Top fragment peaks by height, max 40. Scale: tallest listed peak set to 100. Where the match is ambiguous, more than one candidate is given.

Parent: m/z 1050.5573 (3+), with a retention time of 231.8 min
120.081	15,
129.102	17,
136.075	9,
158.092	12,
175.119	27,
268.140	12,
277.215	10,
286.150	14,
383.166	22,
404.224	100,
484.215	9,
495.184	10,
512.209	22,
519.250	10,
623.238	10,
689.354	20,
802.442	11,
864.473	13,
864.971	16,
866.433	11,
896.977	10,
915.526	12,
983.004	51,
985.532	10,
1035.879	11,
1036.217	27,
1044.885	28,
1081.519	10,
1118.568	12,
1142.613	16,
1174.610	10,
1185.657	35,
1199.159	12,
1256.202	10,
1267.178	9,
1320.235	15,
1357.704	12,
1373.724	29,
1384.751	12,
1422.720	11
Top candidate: [Gln->pyro-Glu]-QRDEQLLTNVLETLRGDGNVLIAVDTAGR, 99%
Backbone bonds with an ion: 16 of 28; Protein: Cleavage and polyadenylation specificity factor subunit 2 (CPSF2, Q9P2I0); Protein's organism: Homo sapiens; Neutral mass: 3148.650 Da; Order taken from the database: Q1-R2, Q5-L6, T8-N9, L11-E12, T13-R15, G16-D17, G18-V20, A23-V24, T26-G28
Ions assigned:
120.081	15 ?,
129.102	17 ?,
136.075	9 ?,
158.092	12 y1-NH3,
175.119	27 y1,
268.140	12 b2,
277.215	10 ?,
286.150	14 y3-NH3,
383.166	22 b3,
404.224	100 y4,
484.215	9 a4,
495.184	10 b4-NH3,
512.209	22 b4,
519.250	10 y5,
623.238	10 b5-NH3,
689.354	20 y7,
802.442	11 y8,
864.473	13 y17 2+,
864.971	16 y17 2+ M+1,
866.433	11 b7,
896.977	10 b15 2+,
915.526	12 y9,
983.004	51 b17 2+,
985.532	10 y19 2+,
1035.879	11 ?,
1036.217	27 ?,
1044.885	28 parent-NH3 3+,
1081.519	10 b9,
1118.568	12 ?,
1142.613	16 y22 2+,
1174.610	10 b21 2+,
1185.657	35 y12,
1199.159	12 y23 2+,
1256.202	10 ?,
1267.178	9 ?,
1320.235	15 ?,
1357.704	12 y14,
1373.724	29 b25 2+,
1384.751	12 ?,
1422.720	11 b12

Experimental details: Source organism: Homo sapiens. Sample conditions: material: peripheral blood mononuclear cells; treatment: inflammatory stimulation; extract: nuclear proteins; method: Q Exactive LC-MS/MS. Cleavage enzyme: trypsin. Fragmentation method: HCD.